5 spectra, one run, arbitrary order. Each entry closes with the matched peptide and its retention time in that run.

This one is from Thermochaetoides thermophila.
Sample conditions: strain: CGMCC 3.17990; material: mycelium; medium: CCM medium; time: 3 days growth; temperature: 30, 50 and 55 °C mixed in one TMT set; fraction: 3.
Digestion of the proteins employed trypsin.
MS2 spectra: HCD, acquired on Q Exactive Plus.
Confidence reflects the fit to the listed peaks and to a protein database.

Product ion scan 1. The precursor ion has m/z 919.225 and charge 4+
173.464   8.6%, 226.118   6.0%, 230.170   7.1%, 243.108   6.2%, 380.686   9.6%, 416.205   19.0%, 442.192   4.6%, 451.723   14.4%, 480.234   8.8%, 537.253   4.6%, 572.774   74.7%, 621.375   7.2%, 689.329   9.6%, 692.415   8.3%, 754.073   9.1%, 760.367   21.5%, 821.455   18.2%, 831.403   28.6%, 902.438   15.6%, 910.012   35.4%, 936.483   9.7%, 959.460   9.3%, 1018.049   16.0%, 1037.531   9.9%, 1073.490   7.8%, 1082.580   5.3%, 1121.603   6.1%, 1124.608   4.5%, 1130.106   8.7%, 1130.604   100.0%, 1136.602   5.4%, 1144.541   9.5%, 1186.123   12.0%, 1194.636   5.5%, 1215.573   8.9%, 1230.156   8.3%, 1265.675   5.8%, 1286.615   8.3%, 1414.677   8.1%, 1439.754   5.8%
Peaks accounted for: 621.375 y4, 692.415 y5, 821.455 y6, 936.483 y7, 1037.531 y8, 1136.602 y9, 910.012 y13^2+, 1018.049 y15^2+, 1130.604 y17^2+, 754.073 y17^3+, 1194.636 y18^2+, 1230.156 y19^2+, 1265.675 y20^2+, 689.329 b5, 760.367 b6, 831.403 b7, 902.438 b8, 959.460 b9, 1144.541 b11, 1215.573 b12, 1286.615 b13, 1414.677 b14, 1121.603 y17-H2O^2+, 1186.123 y18-NH3^2+, 226.118 internal-QP, 243.108 internal-AGN, 442.192 internal-PQSE, 230.170 cleaved tag
Likeliest peptide: (+229.16)-EDSGAAAAGNAAAQPQSEPLK(+229.16)DVTN(+0.98)EASTGK(+229.16)
How sure: almost certain
Next best: n/a
tR = 16.9 min

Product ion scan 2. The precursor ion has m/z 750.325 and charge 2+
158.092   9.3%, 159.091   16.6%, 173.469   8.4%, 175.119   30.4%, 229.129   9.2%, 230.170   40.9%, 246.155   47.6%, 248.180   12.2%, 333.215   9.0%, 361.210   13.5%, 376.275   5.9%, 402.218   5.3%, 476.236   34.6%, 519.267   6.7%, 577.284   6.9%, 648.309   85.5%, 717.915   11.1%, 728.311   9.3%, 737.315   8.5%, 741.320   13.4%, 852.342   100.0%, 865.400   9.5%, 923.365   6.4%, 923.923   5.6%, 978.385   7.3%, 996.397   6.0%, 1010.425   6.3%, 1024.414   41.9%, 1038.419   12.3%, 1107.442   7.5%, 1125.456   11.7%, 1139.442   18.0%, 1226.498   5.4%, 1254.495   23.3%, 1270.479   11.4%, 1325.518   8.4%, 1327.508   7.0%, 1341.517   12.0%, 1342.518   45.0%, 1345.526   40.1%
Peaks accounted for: 175.119 y1, 246.155 y2, 648.309 y5, 923.365 y7, 1024.414 y8, 1139.442 y9, 361.210 b1, 476.236 b2, 577.284 b3, 737.315 b4, 852.342 b5, 1038.419 b6, 1125.456 b7, 1254.495 b8, 158.092 y1-NH3, 229.129 y2-NH3, 1107.442 b7-H2O, 333.215 a1, 1010.425 a6, 1226.498 a8, 741.320 parent-H2O^2+, 159.091 immonium W, 230.170 cleaved tag
Likeliest peptide: (+229.16)-MDTC(+57.02)N(+0.98)WSEAR
How sure: almost certain
Next best: n/a
tR = 18.1 min

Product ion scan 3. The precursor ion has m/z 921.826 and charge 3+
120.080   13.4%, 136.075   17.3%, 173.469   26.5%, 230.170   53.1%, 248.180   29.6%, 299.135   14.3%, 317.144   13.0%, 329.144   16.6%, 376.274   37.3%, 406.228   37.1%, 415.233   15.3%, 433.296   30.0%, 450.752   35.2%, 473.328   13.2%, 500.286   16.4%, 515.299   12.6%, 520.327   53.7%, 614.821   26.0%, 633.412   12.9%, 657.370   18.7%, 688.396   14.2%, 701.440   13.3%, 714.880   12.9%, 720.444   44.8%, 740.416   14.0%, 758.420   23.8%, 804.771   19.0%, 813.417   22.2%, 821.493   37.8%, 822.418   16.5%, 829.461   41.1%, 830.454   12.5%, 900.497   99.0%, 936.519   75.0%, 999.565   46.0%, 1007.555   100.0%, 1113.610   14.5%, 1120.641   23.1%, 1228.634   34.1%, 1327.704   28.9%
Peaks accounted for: 376.274 y1, 433.296 y2, 520.327 y3, 633.412 y4, 720.444 y5, 821.493 y6, 936.519 y7, 1007.555 y8, 1120.641 y9, 515.299 b3, 657.370 b5, 758.420 b6, 829.461 b7, 900.497 b8, 999.565 b9, 1113.610 b10, 1228.634 b11, 1327.704 b12, 740.416 b6-H2O, 299.135 internal-TNT-H2O, 317.144 internal-TNT, 329.144 internal-VND, 230.170 cleaved tag
Likeliest peptide: (+229.16)-VADAATAAVNDVTNTLAN(+0.98)TSISGK(+229.16)
How sure: almost certain
Next best: n/a
tR = 32.1 min

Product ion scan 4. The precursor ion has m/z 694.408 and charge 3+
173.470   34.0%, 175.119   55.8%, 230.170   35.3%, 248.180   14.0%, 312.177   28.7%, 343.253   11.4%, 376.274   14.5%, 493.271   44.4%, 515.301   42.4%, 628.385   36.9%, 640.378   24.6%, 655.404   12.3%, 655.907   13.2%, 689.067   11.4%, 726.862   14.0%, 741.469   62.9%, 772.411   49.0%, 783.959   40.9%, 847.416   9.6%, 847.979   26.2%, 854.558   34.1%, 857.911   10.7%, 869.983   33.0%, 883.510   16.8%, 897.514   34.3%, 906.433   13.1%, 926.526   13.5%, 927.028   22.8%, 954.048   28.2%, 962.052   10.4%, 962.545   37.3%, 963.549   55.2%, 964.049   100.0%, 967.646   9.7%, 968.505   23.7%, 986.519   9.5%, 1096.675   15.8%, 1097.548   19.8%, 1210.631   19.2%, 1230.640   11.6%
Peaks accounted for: 175.119 y1, 772.411 y6, 493.271 y8^2+, 869.983 y15^2+, 343.253 b1, 515.301 b3, 628.385 b4, 741.469 b5, 854.558 b6, 967.646 b7, 1096.675 b8, 655.404 b10^2+, 847.979 b13^2+, 897.514 b14^2+, 954.048 b15^2+, 968.505 y8-NH3, 1097.548 y9-NH3, 1210.631 y10-NH3, 230.170 cleaved tag, 655.907 b10^2+ 13C
Likeliest peptide: (+229.16)-LGDILILQ(+0.98)GRPC(+57.02)QVIR
How sure: almost certain
Next best: n/a
tR = 29.7 min

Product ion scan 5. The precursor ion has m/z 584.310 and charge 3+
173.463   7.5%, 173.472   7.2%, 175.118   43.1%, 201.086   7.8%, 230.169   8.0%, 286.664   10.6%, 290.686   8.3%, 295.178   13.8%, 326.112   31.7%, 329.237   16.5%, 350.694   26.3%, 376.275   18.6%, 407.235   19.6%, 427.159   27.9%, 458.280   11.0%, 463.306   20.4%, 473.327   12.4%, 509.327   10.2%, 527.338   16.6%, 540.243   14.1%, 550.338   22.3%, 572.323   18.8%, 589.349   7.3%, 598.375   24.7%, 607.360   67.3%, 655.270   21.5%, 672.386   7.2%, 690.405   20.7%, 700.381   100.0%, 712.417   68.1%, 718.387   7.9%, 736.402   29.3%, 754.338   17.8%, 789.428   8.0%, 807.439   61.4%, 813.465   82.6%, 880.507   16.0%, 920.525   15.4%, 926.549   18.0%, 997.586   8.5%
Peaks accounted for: 175.118 y1, 326.112 y2, 427.159 y3, 540.243 y4, 655.270 y5, 754.338 y6, 329.237 b1, 527.338 b3, 598.375 b4, 712.417 b5, 997.586 b8, 509.327 b3-H2O, 880.507 b7-H2O, 230.169 cleaved tag
Likeliest peptide: (+229.16)-VPTANVSVVDLTC(+47.98)R
How sure: highly likely
Next best: n/a
tR = 25.6 min